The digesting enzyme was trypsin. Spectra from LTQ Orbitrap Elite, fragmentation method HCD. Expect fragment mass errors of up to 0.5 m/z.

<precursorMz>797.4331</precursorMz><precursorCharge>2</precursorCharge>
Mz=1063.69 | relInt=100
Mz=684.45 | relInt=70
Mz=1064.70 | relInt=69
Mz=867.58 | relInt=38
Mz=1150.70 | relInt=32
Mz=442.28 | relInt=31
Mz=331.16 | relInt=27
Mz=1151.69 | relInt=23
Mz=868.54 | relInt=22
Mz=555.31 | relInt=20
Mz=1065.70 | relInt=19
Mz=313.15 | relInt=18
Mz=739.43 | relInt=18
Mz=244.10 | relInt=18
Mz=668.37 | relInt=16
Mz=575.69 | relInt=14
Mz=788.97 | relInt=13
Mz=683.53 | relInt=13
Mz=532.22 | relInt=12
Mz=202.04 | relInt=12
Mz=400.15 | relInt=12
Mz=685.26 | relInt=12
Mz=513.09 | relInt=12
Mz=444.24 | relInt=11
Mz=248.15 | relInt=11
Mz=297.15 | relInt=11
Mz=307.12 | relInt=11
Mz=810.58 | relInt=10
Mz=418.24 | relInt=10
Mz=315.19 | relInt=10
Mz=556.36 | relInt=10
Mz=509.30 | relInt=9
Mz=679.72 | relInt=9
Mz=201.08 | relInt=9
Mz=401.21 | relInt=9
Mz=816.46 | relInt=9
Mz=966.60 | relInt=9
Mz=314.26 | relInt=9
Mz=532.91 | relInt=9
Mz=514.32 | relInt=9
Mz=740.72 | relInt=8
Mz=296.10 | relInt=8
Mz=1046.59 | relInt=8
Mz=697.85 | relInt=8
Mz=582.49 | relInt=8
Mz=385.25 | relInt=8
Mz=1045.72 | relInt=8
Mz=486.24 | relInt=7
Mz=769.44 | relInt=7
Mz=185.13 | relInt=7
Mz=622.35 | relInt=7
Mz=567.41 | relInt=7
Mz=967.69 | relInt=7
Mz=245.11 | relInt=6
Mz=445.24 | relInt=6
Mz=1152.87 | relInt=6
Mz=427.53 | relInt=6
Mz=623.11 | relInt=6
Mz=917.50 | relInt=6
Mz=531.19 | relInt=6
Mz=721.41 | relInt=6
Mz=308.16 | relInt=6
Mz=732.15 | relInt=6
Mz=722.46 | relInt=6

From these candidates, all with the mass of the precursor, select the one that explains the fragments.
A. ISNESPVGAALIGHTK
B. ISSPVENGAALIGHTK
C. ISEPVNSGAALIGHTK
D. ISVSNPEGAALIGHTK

A - ISNESPVGAALIGHTK. Matched b and y ions stand at 20 for A, 12 for B, 13 for C and 12 for D.

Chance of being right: 99%
Ions assigned: {"248.15": "y2 +TK", "385.25": "y3 +H", "442.28": "y4 +G", "555.31": "y5 +I", "668.37": "y6 +L", "739.43": "y7 +A", "810.58": "y8 +A", "867.58": "y9 +G", "966.60": "y10 +V", "1063.69": "y11 +P", "1150.70": "y12 +S", "201.08": "b2 +IS", "315.19": "b3 +N", "444.24": "b4 +E", "531.19": "b5 +S", "721.41": "y7-18", "1045.72": "y11-18", "1046.59": "y11-17", "297.15": "b3-18", "556.36": "y5 13C", "868.54": "y9 13C", "967.69": "y10 13C", "1064.70": "y11 13C", "1151.69": "y12 13C"}